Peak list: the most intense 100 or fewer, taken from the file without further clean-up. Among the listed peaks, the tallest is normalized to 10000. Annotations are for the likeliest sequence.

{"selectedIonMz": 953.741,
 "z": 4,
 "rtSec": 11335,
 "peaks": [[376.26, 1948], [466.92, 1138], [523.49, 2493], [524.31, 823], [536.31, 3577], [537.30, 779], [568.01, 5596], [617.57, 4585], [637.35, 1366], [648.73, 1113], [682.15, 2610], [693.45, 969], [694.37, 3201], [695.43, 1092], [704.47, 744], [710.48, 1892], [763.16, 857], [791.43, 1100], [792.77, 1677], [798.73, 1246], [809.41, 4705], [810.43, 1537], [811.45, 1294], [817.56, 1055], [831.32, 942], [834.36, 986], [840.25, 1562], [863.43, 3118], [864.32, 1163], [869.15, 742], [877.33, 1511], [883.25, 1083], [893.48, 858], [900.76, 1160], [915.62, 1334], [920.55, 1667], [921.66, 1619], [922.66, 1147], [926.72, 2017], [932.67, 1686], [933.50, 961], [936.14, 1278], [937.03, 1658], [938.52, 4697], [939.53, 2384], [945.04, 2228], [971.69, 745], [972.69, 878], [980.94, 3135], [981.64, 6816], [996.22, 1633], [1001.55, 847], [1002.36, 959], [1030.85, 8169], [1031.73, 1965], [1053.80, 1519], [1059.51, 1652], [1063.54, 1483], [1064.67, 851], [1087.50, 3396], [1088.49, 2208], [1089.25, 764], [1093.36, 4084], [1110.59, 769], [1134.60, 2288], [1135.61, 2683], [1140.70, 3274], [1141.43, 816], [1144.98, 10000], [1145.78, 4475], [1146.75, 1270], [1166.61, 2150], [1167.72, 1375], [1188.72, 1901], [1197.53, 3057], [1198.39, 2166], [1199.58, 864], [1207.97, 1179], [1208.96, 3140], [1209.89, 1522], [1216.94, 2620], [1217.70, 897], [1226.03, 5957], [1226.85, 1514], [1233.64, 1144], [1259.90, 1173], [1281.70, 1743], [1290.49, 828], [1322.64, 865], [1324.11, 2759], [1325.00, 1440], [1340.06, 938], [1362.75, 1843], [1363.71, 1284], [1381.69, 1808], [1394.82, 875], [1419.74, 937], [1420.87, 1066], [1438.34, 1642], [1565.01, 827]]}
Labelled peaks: 376.26 (y1), 536.31 (y2), 637.35 (y3), 694.37 (y4), 809.41 (y5), 938.52 (y6), 1166.61 (y8), 1197.53 (y17^2), 1226.03 (y18^2), 1290.49 (y19^2), 693.45 (b5), 863.43 (b7), 1063.54 (b9), 1134.60 (b10), 568.01 (b10^2), 1233.64 (b11), 617.57 (b11^2), 1362.75 (b12), 1419.74 (b13), 980.94 (b16^2), 1030.85 (b17^2), 1144.98 (b19^2), 1208.96 (b20^2), 1381.69 (b23^2), 791.43 (y5-H2O), 537.30 (y2+i), 695.43 (y4+i), 810.43 (y5+i), 864.32 (b7+i), 939.53 (y6+i), 1064.67 (b9+i), 1167.72 (y8+i), 1363.71 (b12+i)
Candidates:
  (tmt)-DAGYGGISLAVEGPSK(tmt)VDIQTEDLEDGTC(cam)K(tmt) (confidence 0.99)
Cleavages seen: 19 of 29; Source protein: Filamin B (Flnb, A0A0G2JXT8); Residues: 2029-2058; Species: Rattus norvegicus

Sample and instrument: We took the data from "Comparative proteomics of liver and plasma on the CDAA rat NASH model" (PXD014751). Sample origin: Rattus norvegicus. Proteolysis was carried out with trypsin. For these measurements the instrument was Orbitrap Fusion Lumos and fragmentation was done by CID. The fragment scans are low resolution (about ±0.5 m/z).